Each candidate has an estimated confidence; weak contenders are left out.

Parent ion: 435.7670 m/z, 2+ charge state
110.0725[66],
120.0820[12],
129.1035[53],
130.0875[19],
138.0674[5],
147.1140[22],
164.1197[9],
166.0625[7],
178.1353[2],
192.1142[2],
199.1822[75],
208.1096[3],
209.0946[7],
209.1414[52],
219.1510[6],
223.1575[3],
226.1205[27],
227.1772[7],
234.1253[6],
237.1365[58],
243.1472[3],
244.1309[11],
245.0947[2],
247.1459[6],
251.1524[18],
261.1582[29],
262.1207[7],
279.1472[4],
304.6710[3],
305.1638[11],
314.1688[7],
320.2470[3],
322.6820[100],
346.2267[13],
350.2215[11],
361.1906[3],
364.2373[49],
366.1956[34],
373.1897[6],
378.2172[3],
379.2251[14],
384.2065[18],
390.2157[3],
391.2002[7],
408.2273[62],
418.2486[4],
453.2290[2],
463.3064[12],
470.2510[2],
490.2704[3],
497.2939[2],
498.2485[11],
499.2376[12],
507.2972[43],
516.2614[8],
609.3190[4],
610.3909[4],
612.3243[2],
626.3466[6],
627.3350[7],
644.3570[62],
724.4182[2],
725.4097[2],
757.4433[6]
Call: LIHVFNK (99%)
PTMs: none; Share of listed intensity explained: 84%; Cleavages seen: 6 of 6; Species: Homo sapiens; Precursor neutral mass: 869.519 Da
Peaks accounted for:
147.1140 y1
261.1582 y2
408.2273 y3
507.2972 y4
644.3570 y5
322.6820 y5²⁺
757.4433 y6
379.2251 y6²⁺
227.1772 b2
364.2373 b3
463.3064 b4
724.4182 b6
129.1035 y1-H2O
130.0875 y1-NH3
243.1472 y2-H2O
244.1309 y2-NH3
390.2157 y3-H2O
391.2002 y3-NH3
490.2704 y4-NH3
627.3350 y5-NH3
314.1688 y5-NH3²⁺
346.2267 b3-H2O
199.1822 a2
209.1414 int(HV-CO)
219.1510 int(VF-CO)
223.1575 int(IH-CO)
234.1253 int(FN-CO)
237.1365 int(HV)
247.1459 int(VF)
251.1524 int(IH)
262.1207 int(FN)
350.2215 int(IHV)
361.1906 int(VFN)
384.2065 int(HVF)
497.2939 int(IHVF)
498.2485 int(HVFN)
110.0725 immonium H
120.0820 immonium F

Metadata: The sample was prepared from Homo sapiens. Fragment ions were generated by HCD.